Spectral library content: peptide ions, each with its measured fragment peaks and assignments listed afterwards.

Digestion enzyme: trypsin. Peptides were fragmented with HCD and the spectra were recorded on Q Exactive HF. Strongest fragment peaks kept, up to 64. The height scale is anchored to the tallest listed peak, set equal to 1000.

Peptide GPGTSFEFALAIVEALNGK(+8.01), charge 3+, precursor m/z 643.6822
1191.609/84 = b12
1078.521/399 = b11
1060.509/153 = b11-H2O
1035.628/61 = y10
1007.483/302 = b10
989.473/116 = b10-H2O
965.433/62
954.514/76
922.545/292 = y9
894.400/478 = b9
876.389/210 = b9-H2O
866.406/67 = a9
862.514/58
851.508/358 = y8
823.360/164 = b8
738.424/1000 = y7
737.422/104
721.401/58 = y7-NH3
678.403/66
676.293/151 = b7
639.356/872 = y6
638.353/85
626.245/270
621.343/128 = y6-H2O
597.186/55
539.765/71
510.313/481 = y5
509.311/69 = y10-H2O^2
504.246/81
493.287/73 = y5-NH3
452.797/108
452.761/87
447.705/71
439.276/232 = y4
422.249/81 = y4-NH3
413.240/53 = int(AIVE)
326.191/346 = y3
326.172/58
317.160/296
309.164/122 = y3-NH3
303.181/108
300.155/168 = int(VEA)
273.133/203
259.154/73
229.119/166 = int(VE)
228.135/57 = int(LN)
227.176/53
221.139/53
219.285/63
215.128/235
213.160/95 = int(IV)
212.149/151 = y2
201.123/142 = int(VE-CO)
201.087/53 = int(EA)
185.165/203 = int(IV-CO)
185.129/161 = int(AL)
184.073/89
177.112/167
175.119/57
157.134/201 = int(AL-CO)
155.099/59
155.070/112
136.076/155
133.086/463
How sure: 90%

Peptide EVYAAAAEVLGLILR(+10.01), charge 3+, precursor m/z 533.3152
1018.578/65
922.595/36 = y8
919.505/166
820.438/133
805.374/79 = b8
793.556/84 = y7
777.461/81
707.356/188
694.485/451 = y6
678.395/109
676.328/127 = b7
658.319/34 = b7-H2O
632.722/34
605.292/85 = b6
593.799/32
589.467/36
587.282/112 = b6-H2O
581.401/1000 = y5
580.400/106
579.324/192
577.260/33
551.332/36
524.890/36
524.380/103 = y4
516.245/104 = b5-H2O
513.275/78
466.241/97
454.482/125
454.447/118
445.207/124 = b4-H2O
419.312/43
414.206/37
411.296/99 = y3
410.725/38
374.171/43 = b3-H2O
354.183/63
352.198/71
299.181/41
299.061/76
298.212/88 = y2
284.196/32 = int(LGL)
239.114/234
239.095/149
229.119/92 = b2
228.134/116
225.043/78
219.880/40
201.123/154 = a2
201.087/43 = int(AE)
200.139/32
199.180/37
195.088/67
185.165/42
185.127/144 = y1
184.073/182
183.113/99
167.093/33
136.076/239 = imm. Y
133.086/84
129.103/37
123.081/41
121.065/82
120.081/134
110.072/153
How sure: 90%